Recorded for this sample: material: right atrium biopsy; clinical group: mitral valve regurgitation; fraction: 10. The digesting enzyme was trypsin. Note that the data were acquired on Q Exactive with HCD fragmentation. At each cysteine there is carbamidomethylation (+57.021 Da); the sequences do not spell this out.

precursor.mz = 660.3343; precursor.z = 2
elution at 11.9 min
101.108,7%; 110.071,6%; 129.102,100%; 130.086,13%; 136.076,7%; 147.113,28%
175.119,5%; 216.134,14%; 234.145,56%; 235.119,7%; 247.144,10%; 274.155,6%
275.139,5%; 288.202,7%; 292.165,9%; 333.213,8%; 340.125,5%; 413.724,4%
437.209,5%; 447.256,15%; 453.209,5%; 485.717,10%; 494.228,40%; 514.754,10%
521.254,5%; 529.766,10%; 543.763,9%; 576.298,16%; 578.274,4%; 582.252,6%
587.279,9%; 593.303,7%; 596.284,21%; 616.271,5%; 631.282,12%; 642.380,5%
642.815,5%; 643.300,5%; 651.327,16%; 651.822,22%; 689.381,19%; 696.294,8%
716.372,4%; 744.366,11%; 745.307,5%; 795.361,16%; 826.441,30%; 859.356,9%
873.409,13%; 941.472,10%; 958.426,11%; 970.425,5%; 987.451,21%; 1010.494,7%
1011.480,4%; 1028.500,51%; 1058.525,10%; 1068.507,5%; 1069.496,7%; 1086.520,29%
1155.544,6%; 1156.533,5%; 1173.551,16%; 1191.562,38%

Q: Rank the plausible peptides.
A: KYSDHLENVSK [0.99]

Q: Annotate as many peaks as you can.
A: {"a1": 101.108, "H immonium": 110.071, "y1-H2O": 129.102, "y1-NH3": 130.086, "Y immonium": 136.076, "y1": 147.113, "y2-H2O": 216.134, "y2": 234.145, "b2-H2O": 274.155, "b2-NH3": 275.139, "b2": 292.165, "y3": 333.213, "int. SDH": 340.125, "y7(2+)": 413.724, "b7(2+)": 437.209, "y4": 447.256, "int. SDHL": 453.209, "b8-NH3(2+)": 485.717, "b4": 494.228, "y9(2+)": 514.754, "b9(2+)": 543.763, "y5": 576.298, "b10-H2O(2+)": 578.274, "b10(2+)": 587.279, "y10(2+)": 596.284, "b5": 631.282, "precursor-H2O(2+)": 651.327, "precursor-NH3(2+)": 651.822, "y6": 689.381, "a6": 716.372, "b6": 744.366, "y7": 826.441, "b7": 873.409, "y8": 941.472, "b8-NH3": 970.425, "b8": 987.451, "y9-H2O": 1010.494, "y9-NH3": 1011.480, "y9": 1028.500, "a9": 1058.525, "b9-H2O": 1068.507, "b9-NH3": 1069.496, "b9": 1086.520, "b10-H2O": 1155.544, "b10-NH3": 1156.533, "b10": 1173.551, "y10": 1191.562}

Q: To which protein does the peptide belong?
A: Tripartite motif-containing protein 55 (TRIM55, Q9BYV6), residues 250 to 260.